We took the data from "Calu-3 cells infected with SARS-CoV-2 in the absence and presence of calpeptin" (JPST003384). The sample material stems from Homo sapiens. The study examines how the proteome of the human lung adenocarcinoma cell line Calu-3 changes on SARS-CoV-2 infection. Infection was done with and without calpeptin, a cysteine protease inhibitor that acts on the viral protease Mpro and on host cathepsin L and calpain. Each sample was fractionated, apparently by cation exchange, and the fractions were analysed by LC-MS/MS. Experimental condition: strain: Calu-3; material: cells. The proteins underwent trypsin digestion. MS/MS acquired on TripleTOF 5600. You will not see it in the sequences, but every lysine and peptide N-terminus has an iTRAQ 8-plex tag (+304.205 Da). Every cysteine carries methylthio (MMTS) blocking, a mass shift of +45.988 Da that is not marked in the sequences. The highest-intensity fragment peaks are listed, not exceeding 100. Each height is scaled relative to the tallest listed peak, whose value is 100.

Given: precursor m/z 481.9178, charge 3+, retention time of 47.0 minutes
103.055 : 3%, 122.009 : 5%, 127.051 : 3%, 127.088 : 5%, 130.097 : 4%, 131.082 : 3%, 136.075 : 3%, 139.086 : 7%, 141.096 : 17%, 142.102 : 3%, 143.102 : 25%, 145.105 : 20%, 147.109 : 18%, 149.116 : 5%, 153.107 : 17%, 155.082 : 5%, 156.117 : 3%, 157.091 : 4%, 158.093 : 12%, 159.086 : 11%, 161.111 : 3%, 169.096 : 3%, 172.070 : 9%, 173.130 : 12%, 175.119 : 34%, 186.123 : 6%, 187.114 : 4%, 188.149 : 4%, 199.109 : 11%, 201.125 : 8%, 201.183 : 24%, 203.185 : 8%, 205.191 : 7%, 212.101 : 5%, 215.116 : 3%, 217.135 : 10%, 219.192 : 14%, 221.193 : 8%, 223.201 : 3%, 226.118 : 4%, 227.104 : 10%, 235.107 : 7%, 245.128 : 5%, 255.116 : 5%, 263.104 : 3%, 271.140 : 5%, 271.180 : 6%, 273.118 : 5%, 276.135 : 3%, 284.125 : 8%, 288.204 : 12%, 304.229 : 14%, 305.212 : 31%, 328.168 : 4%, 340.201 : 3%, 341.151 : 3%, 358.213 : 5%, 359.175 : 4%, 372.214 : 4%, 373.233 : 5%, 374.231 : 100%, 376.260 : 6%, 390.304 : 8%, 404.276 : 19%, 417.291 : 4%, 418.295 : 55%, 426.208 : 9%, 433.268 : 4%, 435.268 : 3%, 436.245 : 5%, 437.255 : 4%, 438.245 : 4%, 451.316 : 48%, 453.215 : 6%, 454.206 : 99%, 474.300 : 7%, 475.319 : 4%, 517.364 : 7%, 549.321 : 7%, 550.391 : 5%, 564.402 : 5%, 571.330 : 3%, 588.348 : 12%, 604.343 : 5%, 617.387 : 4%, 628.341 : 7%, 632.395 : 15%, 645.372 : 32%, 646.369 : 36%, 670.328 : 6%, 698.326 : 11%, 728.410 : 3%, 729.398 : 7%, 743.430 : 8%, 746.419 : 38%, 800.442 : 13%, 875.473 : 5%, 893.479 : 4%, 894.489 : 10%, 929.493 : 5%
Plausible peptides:
1. CPFTGNVSIR: confident
Modifications: only the fixed ones; Molecular formula: C55[13C]7H102N17[15N]O17S2; Error: -0.1 ppm; Explained intensity: 32%; Backbone bonds with an ion: 8 of 9; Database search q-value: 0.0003; Taxon: Homo sapiens; Measured neutral mass: 1442.732 Da; Stretches of unproven order: V7-S8
Ion assignments: {"y1-NH3": 158.093, "y1": 175.119, "internal GNV": 271.140, "y2-NH3": 271.180, "internal TGN": 273.118, "y2": 288.204, "cleaved tag": 305.212, "y3-NH3": 358.213, "a1": 426.208, "y8-H2O²⁺": 438.245, "b1": 454.206, "y4": 474.300, "y5-NH3": 571.330, "y5": 588.348, "y6-NH3": 628.341, "y6": 645.372, "a3": 670.328, "b3": 698.326, "y7-H2O": 728.410, "y7-NH3": 729.398, "y7": 746.419, "y8-H2O": 875.473, "y8": 893.479}